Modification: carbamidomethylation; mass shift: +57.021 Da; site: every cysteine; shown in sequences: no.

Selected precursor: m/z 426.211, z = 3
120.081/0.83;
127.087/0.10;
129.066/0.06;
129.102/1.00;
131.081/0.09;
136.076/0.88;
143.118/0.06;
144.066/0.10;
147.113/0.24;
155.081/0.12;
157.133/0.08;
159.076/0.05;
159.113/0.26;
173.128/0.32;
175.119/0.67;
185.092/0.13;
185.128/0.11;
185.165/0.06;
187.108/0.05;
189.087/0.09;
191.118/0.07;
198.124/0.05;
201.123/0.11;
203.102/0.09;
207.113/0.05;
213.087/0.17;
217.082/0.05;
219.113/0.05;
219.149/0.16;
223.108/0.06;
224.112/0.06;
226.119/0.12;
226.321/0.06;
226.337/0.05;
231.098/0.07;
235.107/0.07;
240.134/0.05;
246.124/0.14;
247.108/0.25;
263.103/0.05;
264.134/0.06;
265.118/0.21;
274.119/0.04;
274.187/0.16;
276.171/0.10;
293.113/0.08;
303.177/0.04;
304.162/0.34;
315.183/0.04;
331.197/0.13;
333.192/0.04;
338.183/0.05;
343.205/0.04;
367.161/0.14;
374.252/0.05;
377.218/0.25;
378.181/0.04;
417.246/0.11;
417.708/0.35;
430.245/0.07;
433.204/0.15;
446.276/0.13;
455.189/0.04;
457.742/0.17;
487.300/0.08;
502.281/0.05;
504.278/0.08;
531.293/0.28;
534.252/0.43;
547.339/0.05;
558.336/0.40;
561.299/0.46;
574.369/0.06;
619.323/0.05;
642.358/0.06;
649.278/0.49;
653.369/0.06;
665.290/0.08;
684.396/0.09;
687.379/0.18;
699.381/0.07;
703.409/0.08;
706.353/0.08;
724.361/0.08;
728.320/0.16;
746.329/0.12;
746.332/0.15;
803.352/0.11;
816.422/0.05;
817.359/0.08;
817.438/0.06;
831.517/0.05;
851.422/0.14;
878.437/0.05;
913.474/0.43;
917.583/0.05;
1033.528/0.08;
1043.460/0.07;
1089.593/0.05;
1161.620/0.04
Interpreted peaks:
175.119  y1
304.162  y2
433.204  y3
534.252  y4
649.278  y5
746.332  y6
803.352  y7
276.171  b2
377.218  b3
531.293  b5
728.320  y6-H2O
367.161  int(PGPD)
120.081  F immonium
First choice: KFTPGPDTEER
Chance of being right: 99%
Mods: none
Intensity explained: 28%
Backbone bonds with an ion: 9 of 10
Precursor neutral mass: 1275.611 Da

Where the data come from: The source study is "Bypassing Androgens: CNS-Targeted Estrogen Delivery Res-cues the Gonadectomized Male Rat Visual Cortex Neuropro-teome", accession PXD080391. The material is from Rattus norvegicus. Experimental condition: strain: Brown Norway; material: visual cortex. Digestion was done with trypsin. The spectra were recorded on Orbitrap Exploris 480.